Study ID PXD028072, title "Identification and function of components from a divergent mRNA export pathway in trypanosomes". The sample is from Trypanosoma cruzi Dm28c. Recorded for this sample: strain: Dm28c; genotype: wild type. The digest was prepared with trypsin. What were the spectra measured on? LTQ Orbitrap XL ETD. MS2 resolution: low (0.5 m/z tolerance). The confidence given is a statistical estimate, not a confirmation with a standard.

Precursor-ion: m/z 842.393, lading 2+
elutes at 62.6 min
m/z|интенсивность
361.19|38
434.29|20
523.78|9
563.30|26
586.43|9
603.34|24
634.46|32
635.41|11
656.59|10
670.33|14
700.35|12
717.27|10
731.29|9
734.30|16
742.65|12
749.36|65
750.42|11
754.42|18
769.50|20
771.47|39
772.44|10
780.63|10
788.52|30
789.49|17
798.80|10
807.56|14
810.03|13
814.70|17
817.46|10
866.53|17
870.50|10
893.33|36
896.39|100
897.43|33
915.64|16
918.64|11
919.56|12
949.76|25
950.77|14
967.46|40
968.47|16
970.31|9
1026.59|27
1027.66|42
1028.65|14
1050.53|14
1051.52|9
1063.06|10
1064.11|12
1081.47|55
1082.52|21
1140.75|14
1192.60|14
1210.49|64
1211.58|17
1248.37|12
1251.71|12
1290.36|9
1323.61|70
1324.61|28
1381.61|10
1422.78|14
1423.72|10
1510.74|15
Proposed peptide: NFVLENAFDAEMGAR
Estimated probability: 99%
Mods: none; Calculated monoisotopic mass: 1682.7723 Da; Share of listed intensity explained: 59%; Bonds covered: 11 of 14; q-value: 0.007; Precursor neutral mass: 1682.771 Da; Order taken from the database: N1-F2, G13-R15
Peak identities:
361.19  b3
434.29  y4
563.30  y5
603.34  b5
634.46  y6
635.41  y6 13C
700.35  b6-NH3
717.27  b6
731.29  y7-H2O
749.36  y7
750.42  y7 13C
788.52  b7
789.49  b7 13C
896.39  y8
897.43  y8 13C
967.46  y9
968.47  y9 13C
1050.53  b9
1051.52  b9 13C
1081.47  y10
1082.52  y10 13C
1210.49  y11
1211.58  y11 13C
1323.61  y12
1324.61  y12 13C
1381.61  b12
1422.78  y13
1423.72  y13 13C